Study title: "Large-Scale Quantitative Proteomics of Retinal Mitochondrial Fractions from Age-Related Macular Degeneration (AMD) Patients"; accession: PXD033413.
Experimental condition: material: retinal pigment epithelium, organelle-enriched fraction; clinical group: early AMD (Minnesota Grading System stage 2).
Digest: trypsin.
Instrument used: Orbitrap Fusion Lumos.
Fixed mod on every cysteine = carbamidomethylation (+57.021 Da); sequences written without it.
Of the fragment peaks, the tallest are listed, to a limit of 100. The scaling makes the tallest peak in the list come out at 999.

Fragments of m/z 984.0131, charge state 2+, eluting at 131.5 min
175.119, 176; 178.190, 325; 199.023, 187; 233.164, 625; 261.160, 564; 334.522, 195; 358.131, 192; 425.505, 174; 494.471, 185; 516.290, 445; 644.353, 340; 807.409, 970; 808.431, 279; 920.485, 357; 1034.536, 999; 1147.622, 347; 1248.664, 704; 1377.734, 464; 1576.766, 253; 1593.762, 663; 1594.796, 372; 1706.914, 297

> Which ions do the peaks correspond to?
175.119 -> y1+ +R, 516.290 -> y4+ +NLN, 644.353 -> y5+ +Q, 807.409 -> y6+ +Y, 920.485 -> y7+ +I, 1034.536 -> y8+ +N, 1147.622 -> y9+ +L, 1248.664 -> y10+ +T, 1377.734 -> y11+ +E, 1593.762 -> y13+ +SE, 261.160 -> b2+ +FL, 1576.766 -> y13-NH3+, 233.164 -> a2+

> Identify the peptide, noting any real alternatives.
FLLSEETLNIYQNLNR
Conf.: 99%

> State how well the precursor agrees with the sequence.
A theoretical m/z of 984.0153 puts the error at -2.2 ppm.

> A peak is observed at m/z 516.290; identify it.
mz=516.290; ion=y4+; description=the last 4 residues (NLNR), charge 1+